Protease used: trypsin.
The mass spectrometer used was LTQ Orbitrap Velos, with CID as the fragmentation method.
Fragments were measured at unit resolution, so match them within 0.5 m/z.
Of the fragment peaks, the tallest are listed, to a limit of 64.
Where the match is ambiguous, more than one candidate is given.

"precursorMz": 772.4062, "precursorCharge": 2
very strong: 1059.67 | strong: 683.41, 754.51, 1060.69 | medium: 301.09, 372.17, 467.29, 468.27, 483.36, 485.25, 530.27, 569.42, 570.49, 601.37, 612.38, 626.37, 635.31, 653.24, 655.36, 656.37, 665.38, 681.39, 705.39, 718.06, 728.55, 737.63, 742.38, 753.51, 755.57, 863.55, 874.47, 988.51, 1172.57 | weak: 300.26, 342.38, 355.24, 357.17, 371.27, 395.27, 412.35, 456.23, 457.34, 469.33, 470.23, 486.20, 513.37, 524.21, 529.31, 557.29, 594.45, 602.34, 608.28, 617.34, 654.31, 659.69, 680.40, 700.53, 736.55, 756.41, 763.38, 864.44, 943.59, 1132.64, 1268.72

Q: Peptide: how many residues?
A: 15 residues long.

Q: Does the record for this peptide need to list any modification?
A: Modifications to report: none.

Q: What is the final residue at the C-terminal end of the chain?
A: It is lysine (K).

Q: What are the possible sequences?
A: AIDGQPVSATNETLK (confidence 99%)

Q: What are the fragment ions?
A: b(3) 300.26 | b(4) 357.17 | b(5)-H2O 467.29 | b(5)-NH3 468.27 | b(5) 485.25 | b(5) 13C 486.20 | y(11)^2 594.45 | y(13)^2 680.40 | b(7) 681.39 | y(6) 705.39 | prec-H2O^2 763.38 | y(8) 863.55 | y(8) 13C 864.44 | y(10) 1059.67 | y(10) 13C 1060.69

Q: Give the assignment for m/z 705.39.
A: At m/z 705.39 the ion is y(6), which denotes the last 6 residues (TNETLK), charge 1+.

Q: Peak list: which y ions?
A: y6, y8, y10, y11 and y13.